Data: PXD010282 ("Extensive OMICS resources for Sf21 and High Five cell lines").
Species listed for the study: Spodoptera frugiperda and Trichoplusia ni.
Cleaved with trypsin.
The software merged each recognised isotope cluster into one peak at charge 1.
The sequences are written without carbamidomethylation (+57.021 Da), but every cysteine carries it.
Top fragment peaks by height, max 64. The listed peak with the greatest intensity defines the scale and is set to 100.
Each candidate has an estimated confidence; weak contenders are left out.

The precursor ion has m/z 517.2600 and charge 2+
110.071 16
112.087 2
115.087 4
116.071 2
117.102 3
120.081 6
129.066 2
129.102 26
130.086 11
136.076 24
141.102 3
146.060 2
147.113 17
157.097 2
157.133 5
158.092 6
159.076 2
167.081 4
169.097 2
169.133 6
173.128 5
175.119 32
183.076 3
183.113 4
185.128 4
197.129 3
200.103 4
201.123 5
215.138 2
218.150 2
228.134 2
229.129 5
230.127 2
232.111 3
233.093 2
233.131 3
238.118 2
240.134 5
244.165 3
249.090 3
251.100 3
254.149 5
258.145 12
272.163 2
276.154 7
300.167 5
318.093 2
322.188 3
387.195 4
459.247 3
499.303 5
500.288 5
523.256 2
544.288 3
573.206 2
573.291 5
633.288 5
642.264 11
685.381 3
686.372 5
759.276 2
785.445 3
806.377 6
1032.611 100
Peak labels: y1 +R at 175.119 | y2 +F at 322.188 | y3 +H at 459.247 | y4 +N at 573.291 | y5 +L at 686.372 | y6 +V at 785.445 | b2 +M[+15.9949]T at 249.090 | y1-NH3 at 158.092 | imm(H) at 110.071 | imm(R-NH3) at 112.087 | imm(F) at 120.081
Best candidate: M[+15.9949]TVLNHFR - 90%
PTMs: oxidation on M1; Precursor mass error: -11.6 ppm; Precursor neutral mass: 1032.505 Da; Peptide ends: one end was not made by the enzyme